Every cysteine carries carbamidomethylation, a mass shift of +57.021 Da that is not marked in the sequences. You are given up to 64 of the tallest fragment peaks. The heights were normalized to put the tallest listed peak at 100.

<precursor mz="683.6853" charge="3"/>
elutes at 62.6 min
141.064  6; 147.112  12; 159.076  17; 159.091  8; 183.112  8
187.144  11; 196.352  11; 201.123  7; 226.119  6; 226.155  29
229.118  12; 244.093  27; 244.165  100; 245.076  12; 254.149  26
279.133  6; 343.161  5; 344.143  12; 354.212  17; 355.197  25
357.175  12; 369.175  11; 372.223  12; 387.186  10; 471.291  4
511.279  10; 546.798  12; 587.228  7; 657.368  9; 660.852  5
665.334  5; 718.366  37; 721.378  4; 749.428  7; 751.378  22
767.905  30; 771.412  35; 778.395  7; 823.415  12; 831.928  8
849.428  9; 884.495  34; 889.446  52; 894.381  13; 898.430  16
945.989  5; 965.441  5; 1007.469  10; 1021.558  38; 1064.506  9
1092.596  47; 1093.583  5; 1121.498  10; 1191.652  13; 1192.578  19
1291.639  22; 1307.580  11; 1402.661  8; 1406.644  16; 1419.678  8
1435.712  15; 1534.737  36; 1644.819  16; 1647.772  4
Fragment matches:
ion	m/z
b2-H2O	141.064
y1	147.112
b2	159.076
imm W	159.091
internal-ID-CO	201.123
internal-QP	226.119
y2-H2O	226.155
internal-ID	229.118
internal-DQ	244.093
y2	244.165
internal-DE	245.076
b3-H2O	254.149
internal-DQV	343.161
internal-VDE	344.143
y3-H2O	354.212
y3-NH3	355.197
internal-IDQ	357.175
b4-H2O	369.175
y3	372.223
b4	387.186
y4	471.291
y8++	511.279
y9++	546.798
y5	657.368
y11++	660.852
y12++	718.366
y13++	767.905
y6	771.412
y14-NH3++	823.415
y14++	831.928
y7	884.495
y15++	889.446
y16++	945.989
y8	1021.558
y9	1092.596
y10	1191.652
y12	1435.712
Top candidate: GTIDQVDEVAHINWVQPK
Assignment confidence: confident
Modified residues: none; Chemical formula: C91H141N25O29; Source protein: PCI domain-containing protein (SMACR_03510, A0A8S8ZHX5); Position in protein: 327-344

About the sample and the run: Sample: Sordaria macrospora. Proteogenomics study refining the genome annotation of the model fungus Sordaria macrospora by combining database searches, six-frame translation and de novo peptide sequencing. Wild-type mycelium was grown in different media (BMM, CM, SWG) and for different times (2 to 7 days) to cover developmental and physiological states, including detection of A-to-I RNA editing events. Recorded for this sample: strain: R19027 (wild type); genotype: wild type; genome: PRJNA391581; material: mycelium; time: 7 days; medium: BMM liquid medium; method: trypsin digestion, pH 8. The sample was digested using trypsin.